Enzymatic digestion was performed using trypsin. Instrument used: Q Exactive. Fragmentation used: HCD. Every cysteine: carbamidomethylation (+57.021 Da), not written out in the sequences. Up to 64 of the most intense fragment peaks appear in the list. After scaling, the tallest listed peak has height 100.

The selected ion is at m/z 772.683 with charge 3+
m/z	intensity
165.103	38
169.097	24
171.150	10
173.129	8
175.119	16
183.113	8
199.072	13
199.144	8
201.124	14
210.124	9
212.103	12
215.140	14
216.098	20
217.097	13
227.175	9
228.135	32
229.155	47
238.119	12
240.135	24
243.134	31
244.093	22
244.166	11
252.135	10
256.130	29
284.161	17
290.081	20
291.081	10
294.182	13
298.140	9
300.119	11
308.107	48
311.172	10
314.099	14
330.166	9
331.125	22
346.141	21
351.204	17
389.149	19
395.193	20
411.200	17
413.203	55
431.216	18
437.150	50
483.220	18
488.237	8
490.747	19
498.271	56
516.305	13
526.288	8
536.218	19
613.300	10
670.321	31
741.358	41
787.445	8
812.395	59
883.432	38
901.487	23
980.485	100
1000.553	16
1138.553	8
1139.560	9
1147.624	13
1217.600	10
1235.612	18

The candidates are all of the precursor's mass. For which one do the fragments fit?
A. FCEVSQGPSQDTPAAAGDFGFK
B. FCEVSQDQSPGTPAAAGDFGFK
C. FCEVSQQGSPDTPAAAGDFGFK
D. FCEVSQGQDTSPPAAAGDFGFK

FCEVSQDQSPGTPAAAGDFGFK (B).

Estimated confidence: 99%
Peak annotations: int(PGT-H2O) at 238.119, int(PAA) at 240.135, int(AGD) at 244.093, int(PGT) at 256.130, y(2) at 294.182, b(2) at 308.107, int(PAAA) at 311.172, int(SQD) at 331.125, y(3) at 351.204, int(CEV) at 389.149, b(3) at 437.150, int(PAAAGD) at 483.220, y(10)++ at 490.747, y(4) at 498.271, b(4) at 536.218, y(5) at 613.300, y(6) at 670.321, y(7) at 741.358, y(8) at 812.395, y(9) at 883.432, y(10) at 980.485, y(12) at 1138.553, y(12) M+1 at 1139.560, y(13)-H2O at 1217.600, y(13) at 1235.612